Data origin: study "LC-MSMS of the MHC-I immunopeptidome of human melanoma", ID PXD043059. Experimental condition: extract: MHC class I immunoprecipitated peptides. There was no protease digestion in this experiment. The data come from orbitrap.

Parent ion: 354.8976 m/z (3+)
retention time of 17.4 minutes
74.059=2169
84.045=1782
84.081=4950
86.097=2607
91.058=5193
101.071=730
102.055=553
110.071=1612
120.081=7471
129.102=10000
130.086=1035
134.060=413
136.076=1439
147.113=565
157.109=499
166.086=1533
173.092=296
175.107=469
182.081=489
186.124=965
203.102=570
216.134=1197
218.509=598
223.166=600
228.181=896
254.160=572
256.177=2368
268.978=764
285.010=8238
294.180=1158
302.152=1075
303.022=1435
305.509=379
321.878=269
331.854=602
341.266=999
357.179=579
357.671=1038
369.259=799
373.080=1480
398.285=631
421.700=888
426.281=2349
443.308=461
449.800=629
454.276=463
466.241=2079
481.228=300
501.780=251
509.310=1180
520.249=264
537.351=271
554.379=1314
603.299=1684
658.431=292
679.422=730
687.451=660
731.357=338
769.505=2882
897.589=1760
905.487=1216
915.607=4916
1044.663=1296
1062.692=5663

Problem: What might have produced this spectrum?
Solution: RVIGKSKKF
Certainty: 0.99

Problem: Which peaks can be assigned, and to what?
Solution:
84.081 → immonium K-NH3
86.097 → immonium L/I
120.081 → b2-NH3²⁺
166.086 → y1
228.181 → a2
256.177 → b2
294.180 → y2
341.266 → a3
369.259 → b3
398.285 → a4
426.281 → b4
509.310 → y4
537.351 → b5-NH3
554.379 → b5
769.505 → b7
897.589 → b8

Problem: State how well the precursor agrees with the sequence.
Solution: The mass error is 0.0 ppm, as the calculated m/z is 354.8976.

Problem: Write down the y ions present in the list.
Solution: y1, y2 and y4.

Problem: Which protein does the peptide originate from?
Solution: Chromobox protein homolog 6 (CBX6, O95503), residues 207 to 215.

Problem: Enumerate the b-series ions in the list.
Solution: b2, b3, b4, b5, b7 and b8.